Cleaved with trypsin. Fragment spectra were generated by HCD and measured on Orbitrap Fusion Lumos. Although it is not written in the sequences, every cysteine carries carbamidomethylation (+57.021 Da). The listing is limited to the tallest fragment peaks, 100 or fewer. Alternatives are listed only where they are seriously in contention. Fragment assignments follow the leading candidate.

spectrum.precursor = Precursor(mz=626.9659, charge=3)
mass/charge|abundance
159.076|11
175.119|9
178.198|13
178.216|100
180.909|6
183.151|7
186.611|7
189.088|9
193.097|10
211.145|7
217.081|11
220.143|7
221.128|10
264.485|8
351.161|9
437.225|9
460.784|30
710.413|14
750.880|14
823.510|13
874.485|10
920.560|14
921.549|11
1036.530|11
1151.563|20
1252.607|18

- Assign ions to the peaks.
  y1 +R at 175.119, y5 at 710.413, y7 +YY at 1036.530, y8 +D at 1151.563, y9 +T at 1252.607, y11(2+) +TF at 750.880, b2 +AS at 159.076

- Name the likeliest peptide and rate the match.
  ASGYTFTDYYLHWVR
Match confidence: very high
Next best: none found

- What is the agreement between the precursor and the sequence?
  The m/z should be 626.9652 in theory, so the error is +1.2 ppm.

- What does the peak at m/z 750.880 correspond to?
  m/z 750.880 is assigned as y11(2+), that is, the last 11 residues (TFTDYYLHWVR), charge 2+.